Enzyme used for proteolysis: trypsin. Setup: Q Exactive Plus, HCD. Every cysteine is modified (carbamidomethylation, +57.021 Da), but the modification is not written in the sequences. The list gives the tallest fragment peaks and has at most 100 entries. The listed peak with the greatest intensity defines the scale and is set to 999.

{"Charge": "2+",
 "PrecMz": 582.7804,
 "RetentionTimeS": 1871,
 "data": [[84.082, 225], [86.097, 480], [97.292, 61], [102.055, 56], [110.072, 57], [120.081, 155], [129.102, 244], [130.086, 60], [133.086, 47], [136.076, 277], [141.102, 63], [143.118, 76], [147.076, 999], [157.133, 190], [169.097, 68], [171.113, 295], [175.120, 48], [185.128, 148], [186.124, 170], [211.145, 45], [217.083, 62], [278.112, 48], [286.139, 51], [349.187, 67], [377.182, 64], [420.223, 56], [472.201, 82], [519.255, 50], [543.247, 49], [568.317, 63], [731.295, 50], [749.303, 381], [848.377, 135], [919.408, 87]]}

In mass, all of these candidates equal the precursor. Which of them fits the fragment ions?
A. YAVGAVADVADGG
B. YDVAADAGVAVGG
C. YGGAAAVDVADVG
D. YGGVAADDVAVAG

Choice D, YGGVAADDVAVAG.

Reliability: 0.99
Peak labels:
- y2, 147.076
- b8, 749.303
- int(VA), 171.113
- imm Y, 136.076
- b9, 848.377
- b10, 919.408
- int(VA-28), 143.118
- a4, 349.187
- b4, 377.182
- int(DVA), 286.139
- b6, 519.255
- b8-18, 731.295
- b3, 278.112